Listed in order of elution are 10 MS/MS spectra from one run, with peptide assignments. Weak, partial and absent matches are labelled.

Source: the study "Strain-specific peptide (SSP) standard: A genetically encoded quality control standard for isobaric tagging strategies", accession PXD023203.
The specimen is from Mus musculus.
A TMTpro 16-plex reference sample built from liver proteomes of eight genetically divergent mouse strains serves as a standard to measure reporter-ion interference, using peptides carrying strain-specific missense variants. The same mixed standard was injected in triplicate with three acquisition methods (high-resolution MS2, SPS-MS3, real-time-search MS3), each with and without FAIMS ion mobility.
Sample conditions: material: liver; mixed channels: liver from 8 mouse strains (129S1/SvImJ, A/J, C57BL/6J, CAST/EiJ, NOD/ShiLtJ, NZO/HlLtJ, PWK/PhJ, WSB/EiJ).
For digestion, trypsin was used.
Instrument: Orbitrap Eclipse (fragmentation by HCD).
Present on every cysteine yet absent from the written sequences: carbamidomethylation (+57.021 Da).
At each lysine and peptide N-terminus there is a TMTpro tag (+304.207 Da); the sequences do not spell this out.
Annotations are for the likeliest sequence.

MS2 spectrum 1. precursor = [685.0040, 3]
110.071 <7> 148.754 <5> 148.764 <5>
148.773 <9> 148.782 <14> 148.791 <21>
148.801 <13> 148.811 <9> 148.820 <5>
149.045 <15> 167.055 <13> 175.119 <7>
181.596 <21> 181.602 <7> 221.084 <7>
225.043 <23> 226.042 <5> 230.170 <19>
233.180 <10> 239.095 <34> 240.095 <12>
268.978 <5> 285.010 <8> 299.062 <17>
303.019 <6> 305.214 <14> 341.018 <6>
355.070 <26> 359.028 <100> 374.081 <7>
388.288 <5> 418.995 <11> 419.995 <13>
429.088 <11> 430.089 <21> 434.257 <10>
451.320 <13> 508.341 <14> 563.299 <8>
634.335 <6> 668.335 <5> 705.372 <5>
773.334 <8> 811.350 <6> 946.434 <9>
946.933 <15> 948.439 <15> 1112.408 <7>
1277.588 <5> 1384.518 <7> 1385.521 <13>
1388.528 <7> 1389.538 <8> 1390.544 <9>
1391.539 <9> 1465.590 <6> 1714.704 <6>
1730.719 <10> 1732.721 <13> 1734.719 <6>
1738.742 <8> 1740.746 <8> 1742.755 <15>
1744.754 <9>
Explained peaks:
- 451.320: y1 +K
- 508.341: y2 +G
- 1277.588: y11
- 434.257: b1 +E
- 563.299: b2 +E
- 634.335: b3 +A
- 705.372: b4 +A
- 305.214: whole tag
Call: EEAAAGSGSTGEGDGK with a sodium ion in place of a proton (+21.982 Da); the site is not settled (prob. 0.40)

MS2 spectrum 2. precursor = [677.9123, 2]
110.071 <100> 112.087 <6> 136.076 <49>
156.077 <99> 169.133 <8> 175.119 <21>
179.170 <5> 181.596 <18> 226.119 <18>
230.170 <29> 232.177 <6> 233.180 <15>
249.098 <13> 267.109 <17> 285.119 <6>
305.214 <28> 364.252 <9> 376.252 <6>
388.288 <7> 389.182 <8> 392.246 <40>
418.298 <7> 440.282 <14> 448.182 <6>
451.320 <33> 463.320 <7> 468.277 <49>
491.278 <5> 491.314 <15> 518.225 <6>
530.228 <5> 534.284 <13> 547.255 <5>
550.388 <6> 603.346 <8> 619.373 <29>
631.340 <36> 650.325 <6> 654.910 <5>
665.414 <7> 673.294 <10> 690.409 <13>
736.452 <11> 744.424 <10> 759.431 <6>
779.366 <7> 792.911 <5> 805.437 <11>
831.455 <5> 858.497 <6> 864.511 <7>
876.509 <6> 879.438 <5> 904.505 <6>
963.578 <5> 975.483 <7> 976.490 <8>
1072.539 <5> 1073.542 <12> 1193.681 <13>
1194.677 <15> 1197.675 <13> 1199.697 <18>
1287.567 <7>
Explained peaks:
- 451.320: y1 +K
- 550.388: y2 +V
- 665.414: y3 +S(+27.99)
- 736.452: y4 +A
- 864.511: y5 +Q
- 963.578: y6 +V
- 392.246: b1 +S
- 491.314: b2 +V
- 619.373: b3 +Q
- 690.409: b4 +A
- 805.437: b5 +S(+27.99)
- 904.505: b6 +V
- 364.252: a1
- 463.320: a2
- 876.509: a6
- 305.214: whole tag
Call: SVQAS(+27.99)VK (prob. 0.90)
Elemental formula: C47[13C]14H105N11[15N]4O18; Calculated mass: 1353.8113 Da; Bond coverage: 6 of 6; Protein match: Peroxisomal bifunctional enzyme (Ehhadh, Q9DBM2); Location: 234-240; Order taken from the database: none

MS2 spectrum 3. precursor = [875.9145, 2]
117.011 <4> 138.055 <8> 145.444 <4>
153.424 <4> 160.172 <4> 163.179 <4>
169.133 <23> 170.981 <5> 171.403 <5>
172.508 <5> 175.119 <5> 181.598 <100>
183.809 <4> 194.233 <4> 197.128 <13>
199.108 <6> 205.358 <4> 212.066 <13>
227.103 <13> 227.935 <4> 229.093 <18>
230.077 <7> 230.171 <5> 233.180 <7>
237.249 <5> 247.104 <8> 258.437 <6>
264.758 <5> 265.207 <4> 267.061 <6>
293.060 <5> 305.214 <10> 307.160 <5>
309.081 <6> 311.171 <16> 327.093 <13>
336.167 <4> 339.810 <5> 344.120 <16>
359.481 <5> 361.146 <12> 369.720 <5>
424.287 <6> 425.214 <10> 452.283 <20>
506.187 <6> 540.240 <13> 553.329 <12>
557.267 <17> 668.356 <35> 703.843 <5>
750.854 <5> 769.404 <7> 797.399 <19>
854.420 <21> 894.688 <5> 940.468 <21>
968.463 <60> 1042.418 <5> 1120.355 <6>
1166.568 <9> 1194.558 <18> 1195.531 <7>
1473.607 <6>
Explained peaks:
- 247.104: y2 +NN
- 361.146: y3 +N
- 557.267: y5 +PV
- 452.283: b1 +F
- 553.329: b2 +T
- 668.356: b3 +D
- 797.399: b4 +E
- 854.420: b5 +G
- 968.463: b6 +N
- 1194.558: b8 +PE
- 229.093: y2-H2O
- 230.077: y2-NH3
- 344.120: y3-NH3
- 540.240: y5-NH3
- 424.287: a1
- 769.404: a4
- 940.468: a6
- 1166.568: a8
- 311.171: int PVN
- 425.214: int PVNN
- 305.214: whole tag
Call: FTDEGNPEPVNNN (prob. 0.99)
Elemental formula: C68[13C]7H112N18[15N]2O28; Calculated mass: 1749.8130 Da; Bond coverage: 9 of 12; Protein match: Solute carrier organic anion transporter family member 1B2 (Slco1b2, Q9JJL3); Location: 661-673; Order taken from the database: P7-E8, P9-V10

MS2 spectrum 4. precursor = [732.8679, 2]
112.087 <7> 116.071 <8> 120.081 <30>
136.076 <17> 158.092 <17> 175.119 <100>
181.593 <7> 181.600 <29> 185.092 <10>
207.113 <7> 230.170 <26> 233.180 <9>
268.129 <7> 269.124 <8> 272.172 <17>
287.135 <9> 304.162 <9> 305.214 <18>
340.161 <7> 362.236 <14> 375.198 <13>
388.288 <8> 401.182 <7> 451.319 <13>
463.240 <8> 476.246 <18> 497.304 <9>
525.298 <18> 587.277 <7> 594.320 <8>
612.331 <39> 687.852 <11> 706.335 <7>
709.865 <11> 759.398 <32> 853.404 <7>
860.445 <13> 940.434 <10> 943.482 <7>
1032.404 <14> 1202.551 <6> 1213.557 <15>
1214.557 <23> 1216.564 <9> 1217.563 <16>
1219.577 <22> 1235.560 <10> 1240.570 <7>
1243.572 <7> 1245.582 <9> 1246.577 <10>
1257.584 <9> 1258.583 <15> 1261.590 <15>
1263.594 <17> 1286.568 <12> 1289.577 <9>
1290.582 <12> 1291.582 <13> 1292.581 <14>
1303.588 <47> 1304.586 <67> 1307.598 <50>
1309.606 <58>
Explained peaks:
- 175.119: y1 +R
- 304.162: y2 +E
- 375.198: y3 +A
- 476.246: y4 +T
- 706.335: y6 +TT(+27.99)
- 853.404: y7 +F
- 940.434: y8 +S
- 362.236: b1 +G
- 525.298: b2 +Y
- 612.331: b3 +S
- 759.398: b4 +F
- 860.445: b5 +T
- 158.092: y1-NH3
- 287.135: y2-NH3
- 587.277: y5-H2O
- 594.320: b3-H2O
- 497.304: a2
- 112.087: R-NH3 immonium
- 120.081: F immonium
- 136.076: Y immonium
- 305.214: whole tag
Call: GYSFTT(+27.99)TAER (prob. 0.60); alternatively GYSFTTT(+27.99)AER (prob. 0.30)

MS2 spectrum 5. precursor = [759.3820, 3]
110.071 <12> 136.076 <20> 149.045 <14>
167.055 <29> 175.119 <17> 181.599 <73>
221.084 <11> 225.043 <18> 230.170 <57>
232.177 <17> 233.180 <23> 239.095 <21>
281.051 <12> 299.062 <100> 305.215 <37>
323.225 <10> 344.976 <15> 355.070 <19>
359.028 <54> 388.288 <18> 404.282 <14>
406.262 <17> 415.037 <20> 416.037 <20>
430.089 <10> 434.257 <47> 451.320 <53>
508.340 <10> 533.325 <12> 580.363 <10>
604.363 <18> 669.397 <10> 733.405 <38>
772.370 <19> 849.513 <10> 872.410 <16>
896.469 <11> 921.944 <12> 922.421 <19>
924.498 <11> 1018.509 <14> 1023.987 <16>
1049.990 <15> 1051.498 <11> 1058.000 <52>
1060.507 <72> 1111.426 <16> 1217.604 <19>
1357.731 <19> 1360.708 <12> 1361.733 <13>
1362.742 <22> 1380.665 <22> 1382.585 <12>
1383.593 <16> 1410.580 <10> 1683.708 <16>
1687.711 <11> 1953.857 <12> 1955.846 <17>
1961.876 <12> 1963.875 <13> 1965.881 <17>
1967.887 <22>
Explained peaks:
- 451.320: y1 +K
- 1018.509: y7
- 1217.604: y9 +AQ
- 1380.665: y10 +Y
- 772.370: y11(2+) +Y
- 872.410: y13(2+) +AE
- 921.944: y14(2+) +V
- 434.257: b1 +E
- 533.325: b2 +V
- 604.363: b3 +A
- 733.405: b4 +E
- 896.469: b5 +Y
- 406.262: a1
- 136.076: Y immonium
- 305.215: whole tag
Call: EVAEYYAQSGNSAEK with a sodium ion in place of a proton (+21.982 Da); the site is not settled (prob. 0.90)
Protein match: Acyl-CoA dehydrogenase family member 11 (Acad11, Q80XL6); Location: 399-413

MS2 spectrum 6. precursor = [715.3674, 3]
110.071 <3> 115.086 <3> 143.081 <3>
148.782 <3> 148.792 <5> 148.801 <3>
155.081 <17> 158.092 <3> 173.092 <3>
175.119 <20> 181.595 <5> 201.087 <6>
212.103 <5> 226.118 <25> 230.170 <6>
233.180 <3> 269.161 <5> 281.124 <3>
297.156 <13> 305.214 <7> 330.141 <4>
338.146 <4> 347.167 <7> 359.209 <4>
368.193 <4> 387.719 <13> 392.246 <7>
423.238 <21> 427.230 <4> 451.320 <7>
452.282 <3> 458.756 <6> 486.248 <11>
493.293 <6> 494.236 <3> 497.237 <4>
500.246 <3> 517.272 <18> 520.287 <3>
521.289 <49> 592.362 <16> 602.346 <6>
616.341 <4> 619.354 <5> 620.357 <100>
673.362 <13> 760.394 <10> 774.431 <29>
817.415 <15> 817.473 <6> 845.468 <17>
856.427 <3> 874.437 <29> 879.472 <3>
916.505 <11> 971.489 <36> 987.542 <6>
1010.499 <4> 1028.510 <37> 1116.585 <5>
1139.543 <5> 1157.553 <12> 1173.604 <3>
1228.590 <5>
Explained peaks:
- 175.119: y1 +R
- 774.431: b5
- 158.092: y1-NH3
- 110.071: H immonium
- 305.214: whole tag
Call: AINNGNPVPYSDHGLDR isolated at M+1 (prob. 0.40); alternatively VESPGANWDPRWNRR (prob. 0.05)

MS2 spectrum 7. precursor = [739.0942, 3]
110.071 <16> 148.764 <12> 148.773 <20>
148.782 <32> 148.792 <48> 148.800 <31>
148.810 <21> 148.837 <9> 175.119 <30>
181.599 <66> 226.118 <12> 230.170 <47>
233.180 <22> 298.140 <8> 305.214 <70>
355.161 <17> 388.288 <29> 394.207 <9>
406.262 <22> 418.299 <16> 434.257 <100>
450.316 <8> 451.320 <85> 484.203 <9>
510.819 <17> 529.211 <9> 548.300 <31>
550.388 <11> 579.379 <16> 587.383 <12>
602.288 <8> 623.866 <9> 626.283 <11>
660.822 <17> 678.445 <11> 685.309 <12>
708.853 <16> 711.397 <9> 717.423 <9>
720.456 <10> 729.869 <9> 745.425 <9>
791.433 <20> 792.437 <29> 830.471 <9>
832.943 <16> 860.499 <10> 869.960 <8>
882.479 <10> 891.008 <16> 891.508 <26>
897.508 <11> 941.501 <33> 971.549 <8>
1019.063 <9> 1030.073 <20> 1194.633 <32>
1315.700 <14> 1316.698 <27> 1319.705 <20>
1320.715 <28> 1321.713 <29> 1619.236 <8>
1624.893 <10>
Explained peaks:
- 451.320: y1 +K
- 550.388: y2 +V
- 897.508: y5 +SME
- 1194.633: y8 +PEA
- 891.008: y11(2+) +PGK
- 434.257: b1 +E
- 510.819: b4(2+) +PGK
- 623.866: b6(2+) +PE
- 832.943: b10(2+)
- 882.479: b11(2+) +V
- 406.262: a1
- 298.140: int PEA
- 587.383: int PGK
- 305.214: whole tag
- 891.508: y11(2+) isotope
Call: EPGKPEASMEVK isolated at M+1 (prob. 0.99)
Elemental formula: C79[13C]21H167N17[15N]6O29S; Calculated mass: 2213.2547 Da; Bond coverage: 6 of 11; Protein match: Inter-alpha-trypsin inhibitor heavy chain H2 (Itih2, Q61703); Location: 879-890; Order taken from the database: P2-K4, P5-E6, S8-E10

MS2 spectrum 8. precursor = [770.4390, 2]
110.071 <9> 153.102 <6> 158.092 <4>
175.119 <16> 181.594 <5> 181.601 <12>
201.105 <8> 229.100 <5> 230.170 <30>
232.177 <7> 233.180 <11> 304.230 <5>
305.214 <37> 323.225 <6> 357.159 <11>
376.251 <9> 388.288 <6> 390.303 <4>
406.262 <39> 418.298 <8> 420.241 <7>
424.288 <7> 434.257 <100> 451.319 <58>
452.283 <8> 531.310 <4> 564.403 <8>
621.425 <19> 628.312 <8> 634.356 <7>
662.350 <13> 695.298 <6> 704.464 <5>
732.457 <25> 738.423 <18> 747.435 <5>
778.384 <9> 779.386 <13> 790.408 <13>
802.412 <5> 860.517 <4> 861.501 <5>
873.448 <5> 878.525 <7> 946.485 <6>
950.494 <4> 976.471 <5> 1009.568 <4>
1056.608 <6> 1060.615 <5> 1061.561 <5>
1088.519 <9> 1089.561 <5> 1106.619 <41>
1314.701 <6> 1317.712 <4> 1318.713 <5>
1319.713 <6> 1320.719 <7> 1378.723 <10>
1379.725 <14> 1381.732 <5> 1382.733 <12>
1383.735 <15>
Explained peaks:
- 451.319: y1 +K
- 564.403: y2 +I
- 621.425: y3 +G
- 878.525: y5 +QT(+27.99)
- 1009.568: y6 +M
- 1106.619: y7 +P
- 434.257: b1 +E
- 531.310: b2 +P
- 662.350: b3 +M
- 790.408: b4 +Q
- 976.471: b6 +T(+27.99)G
- 1089.561: b7 +I
- 732.457: y4-H2O
- 860.517: y5-H2O
- 861.501: y5-NH3
- 406.262: a1
- 634.356: a3
- 1061.561: a7
- 201.105: int PM-CO
- 229.100: int PM
- 357.159: int PMQ
- 305.214: whole tag
Call: EPMQT(+27.99)GIK (prob. 0.85); alternatively EPMQT(+27.99)GLK (prob. 0.05)
Elemental formula: C55[13C]14H116N12[15N]4O20S; Calculated mass: 1538.8624 Da; Bond coverage: 7 of 7; Order taken from the database: none

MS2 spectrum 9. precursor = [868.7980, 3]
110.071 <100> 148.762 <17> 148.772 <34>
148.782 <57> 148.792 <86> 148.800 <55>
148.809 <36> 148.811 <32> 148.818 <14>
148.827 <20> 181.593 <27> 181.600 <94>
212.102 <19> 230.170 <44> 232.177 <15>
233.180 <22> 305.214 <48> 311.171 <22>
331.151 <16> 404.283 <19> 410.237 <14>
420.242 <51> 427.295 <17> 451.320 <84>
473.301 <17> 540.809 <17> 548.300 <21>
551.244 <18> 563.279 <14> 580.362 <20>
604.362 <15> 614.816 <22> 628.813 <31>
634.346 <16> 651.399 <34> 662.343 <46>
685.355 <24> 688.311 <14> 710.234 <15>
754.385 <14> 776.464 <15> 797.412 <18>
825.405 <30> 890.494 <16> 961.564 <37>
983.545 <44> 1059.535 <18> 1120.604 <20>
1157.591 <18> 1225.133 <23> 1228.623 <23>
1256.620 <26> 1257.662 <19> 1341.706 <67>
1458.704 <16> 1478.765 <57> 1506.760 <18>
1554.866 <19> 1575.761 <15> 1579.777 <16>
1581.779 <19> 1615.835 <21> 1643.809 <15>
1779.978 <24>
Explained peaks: none
Call: none found

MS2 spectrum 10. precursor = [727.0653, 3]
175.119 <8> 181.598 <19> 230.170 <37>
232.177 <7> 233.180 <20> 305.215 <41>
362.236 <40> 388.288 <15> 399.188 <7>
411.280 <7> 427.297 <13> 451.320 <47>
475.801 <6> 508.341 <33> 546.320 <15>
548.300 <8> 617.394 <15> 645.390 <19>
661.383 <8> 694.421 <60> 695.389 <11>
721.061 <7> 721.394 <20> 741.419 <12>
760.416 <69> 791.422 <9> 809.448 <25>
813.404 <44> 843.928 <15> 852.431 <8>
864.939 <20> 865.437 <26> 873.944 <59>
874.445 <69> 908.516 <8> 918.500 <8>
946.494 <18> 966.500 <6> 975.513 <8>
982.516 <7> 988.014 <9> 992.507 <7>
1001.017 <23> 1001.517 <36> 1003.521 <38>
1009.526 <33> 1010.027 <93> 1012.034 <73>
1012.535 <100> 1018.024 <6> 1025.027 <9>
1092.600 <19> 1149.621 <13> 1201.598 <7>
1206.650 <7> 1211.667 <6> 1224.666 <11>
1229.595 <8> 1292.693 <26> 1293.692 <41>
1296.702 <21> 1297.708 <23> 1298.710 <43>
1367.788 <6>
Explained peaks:
- 451.320: y1 +K
- 411.280: y4(2+) +TLR
- 475.801: y5(2+) +E
- 362.236: b1 +G
- 813.404: b5
- 1229.595: b9
- 864.939: b13(2+)
- 843.928: y12-H2O(2+)
- 1201.598: a9
- 721.061: precursor-H2O(3+)
- 721.394: precursor-NH3(3+)
- 305.215: whole tag
- 865.437: b13(2+) isotope
Call: GLNSDSVTEETLRK, carrying a sodium ion in place of a proton (+21.982 Da) at an undetermined site (prob. 0.40)